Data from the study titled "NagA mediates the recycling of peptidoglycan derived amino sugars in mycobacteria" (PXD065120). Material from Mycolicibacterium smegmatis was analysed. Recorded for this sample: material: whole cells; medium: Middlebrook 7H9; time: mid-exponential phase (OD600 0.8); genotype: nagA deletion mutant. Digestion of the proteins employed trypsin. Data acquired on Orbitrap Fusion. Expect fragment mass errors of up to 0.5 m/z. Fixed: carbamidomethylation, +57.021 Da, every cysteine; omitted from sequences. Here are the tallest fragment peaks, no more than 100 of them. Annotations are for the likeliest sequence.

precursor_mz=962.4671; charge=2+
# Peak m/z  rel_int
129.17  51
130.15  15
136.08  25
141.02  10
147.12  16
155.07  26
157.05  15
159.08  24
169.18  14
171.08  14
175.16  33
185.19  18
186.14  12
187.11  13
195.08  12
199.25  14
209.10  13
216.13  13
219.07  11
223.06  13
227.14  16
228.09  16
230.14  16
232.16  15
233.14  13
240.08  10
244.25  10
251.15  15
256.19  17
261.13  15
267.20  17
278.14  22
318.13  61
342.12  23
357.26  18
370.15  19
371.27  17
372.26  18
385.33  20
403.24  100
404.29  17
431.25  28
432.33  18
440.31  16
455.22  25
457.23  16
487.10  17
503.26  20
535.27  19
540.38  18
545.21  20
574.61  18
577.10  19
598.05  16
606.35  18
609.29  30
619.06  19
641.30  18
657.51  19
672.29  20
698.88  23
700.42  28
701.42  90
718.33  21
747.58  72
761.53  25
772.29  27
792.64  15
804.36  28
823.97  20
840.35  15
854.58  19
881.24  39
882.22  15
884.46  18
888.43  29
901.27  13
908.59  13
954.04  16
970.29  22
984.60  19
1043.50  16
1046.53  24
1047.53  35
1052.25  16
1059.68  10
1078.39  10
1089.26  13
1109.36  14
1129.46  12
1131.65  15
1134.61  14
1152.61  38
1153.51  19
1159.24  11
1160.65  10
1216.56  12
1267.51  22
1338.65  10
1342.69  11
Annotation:
129.17,y_1-H2O
147.12,y_1
261.13,b_2
278.14,y_2
318.13,b_3
403.24,a_4
431.25,b_4
535.27,y_4
606.35,y_5
698.88,y_13^2
747.58,y_14^2
772.29,b_7
881.24,y_17^2
984.60,y_9
1134.61,y_11-H2O
1152.61,y_11
1153.51,y_11 isotope
1267.51,y_12
Plausible peptides:
1. YPGLPEDPAHAVAAEQMK	0.99
Modified residues: none
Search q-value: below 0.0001
Protein's organism: Mycolicibacterium smegmatis